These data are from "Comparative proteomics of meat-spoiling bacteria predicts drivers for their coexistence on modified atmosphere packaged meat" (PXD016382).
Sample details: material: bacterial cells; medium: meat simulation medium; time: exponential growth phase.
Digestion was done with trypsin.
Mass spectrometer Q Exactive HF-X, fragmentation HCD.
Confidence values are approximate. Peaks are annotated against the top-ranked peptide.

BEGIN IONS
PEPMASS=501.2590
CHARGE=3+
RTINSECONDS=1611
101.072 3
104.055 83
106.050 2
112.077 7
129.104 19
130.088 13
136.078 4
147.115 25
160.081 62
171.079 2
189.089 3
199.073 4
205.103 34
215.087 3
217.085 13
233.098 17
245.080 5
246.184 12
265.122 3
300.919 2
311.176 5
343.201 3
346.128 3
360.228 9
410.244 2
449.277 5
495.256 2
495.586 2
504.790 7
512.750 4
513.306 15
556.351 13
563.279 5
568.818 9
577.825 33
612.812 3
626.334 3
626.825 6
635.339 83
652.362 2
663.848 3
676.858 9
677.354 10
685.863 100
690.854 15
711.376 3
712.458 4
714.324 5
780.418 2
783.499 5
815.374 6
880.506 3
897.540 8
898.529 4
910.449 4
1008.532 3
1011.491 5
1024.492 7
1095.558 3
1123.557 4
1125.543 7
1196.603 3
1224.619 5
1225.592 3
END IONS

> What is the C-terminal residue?
Residue: lysine (K).

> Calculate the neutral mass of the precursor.
It comes to 1500.755 Da, via (m/z − 1.00728) × 3.

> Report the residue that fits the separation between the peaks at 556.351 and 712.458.
The gap comes to 156.107. The residue that fits is arginine (R), residue mass 156.101.

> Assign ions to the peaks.
685.863: y12++
104.055: M immonium
635.339: y11++
205.103: a2
577.825: y10++
147.115: y1
129.104: y1-H2O
233.098: b2
513.306: y9++
217.085: int TD
556.351: y5
130.088: y1-NH3
246.184: y2
677.354: y12-NH3++
360.228: y3
676.858: y12-H2O++
568.818: y10-H2O++
897.540: y8
504.790: y9-NH3++
626.825: y11-NH3++
783.499: y7
245.080: int DE
449.277: y8++
311.176: int PVN
712.458: y6
199.073: int TD-H2O
101.072: Q immonium
346.128: int TDE
626.334: y11-H2O++
343.201: y3-NH3
189.089: int TD-CO
880.506: y8-NH3
215.087: b2-H2O
410.244: int PVNV
495.586: prec-NH3+++
495.256: prec-H2O+++

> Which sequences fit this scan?
MTDEQNARPVNVK
Confidence in the match: almost certain
Other possibilities: none

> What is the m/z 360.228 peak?
Identity of m/z 360.228: y3 - the last 3 residues (NVK), charge 1+.

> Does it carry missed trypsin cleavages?
Missed cleavages: none.